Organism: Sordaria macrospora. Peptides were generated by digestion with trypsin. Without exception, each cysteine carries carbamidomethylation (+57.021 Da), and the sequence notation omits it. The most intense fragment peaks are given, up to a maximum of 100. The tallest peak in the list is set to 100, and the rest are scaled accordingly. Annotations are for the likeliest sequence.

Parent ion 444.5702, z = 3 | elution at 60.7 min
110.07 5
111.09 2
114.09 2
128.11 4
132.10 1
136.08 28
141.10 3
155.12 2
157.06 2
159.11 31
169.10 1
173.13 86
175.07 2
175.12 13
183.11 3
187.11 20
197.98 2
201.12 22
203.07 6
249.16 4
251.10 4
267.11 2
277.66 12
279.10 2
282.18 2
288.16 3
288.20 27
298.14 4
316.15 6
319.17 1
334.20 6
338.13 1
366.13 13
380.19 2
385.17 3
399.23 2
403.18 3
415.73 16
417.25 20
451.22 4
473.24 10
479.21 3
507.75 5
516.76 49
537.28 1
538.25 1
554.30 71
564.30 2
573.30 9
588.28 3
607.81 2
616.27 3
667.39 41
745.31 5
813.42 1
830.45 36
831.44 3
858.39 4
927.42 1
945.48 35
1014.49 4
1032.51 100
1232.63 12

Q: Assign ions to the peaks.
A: immonium H at 110.07, immonium Y at 136.08, a2 at 159.11, b2-H2O at 169.10, SI-CO internal at 173.13, SD-CO internal at 175.07, y1 at 175.12, SI-H2O internal at 183.11, b2 at 187.11, SI internal at 201.12, SD internal at 203.07, DY-CO internal at 251.10, HE internal at 267.11, y4^2+ at 277.66, DY internal at 279.10, b3-H2O at 282.18, SIS internal at 288.16, y2 at 288.20, ISD-H2O internal at 298.14, ISD internal at 316.15, y5^2+ at 334.20, SDY internal at 366.13, LHE internal at 380.19, y3-H2O at 399.23, SISD internal at 403.18, y6^2+ at 415.73, y3 at 417.25, y7^2+ at 473.24, ISDY internal at 479.21, y8-H2O^2+ at 507.75, y8^2+ at 516.76, y4-NH3 at 537.28, y4 at 554.30, y9-H2O^2+ at 564.30, y9^2+ at 573.30, y10-H2O^2+ at 607.81, y5 at 667.39, y6-NH3 at 813.42, y6 at 830.45, y7 at 945.48, y8 at 1032.51, y10 at 1232.63

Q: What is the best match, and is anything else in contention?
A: VSISDYLHELR
Probability correct: 0.99
Runners-up: none

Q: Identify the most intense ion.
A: mz=1032.51; ion=y8; description=the last 8 residues (SDYLHELR), charge 1+

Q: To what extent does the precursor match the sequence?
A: With a calculated m/z of 444.5700, the error comes to +0.5 ppm.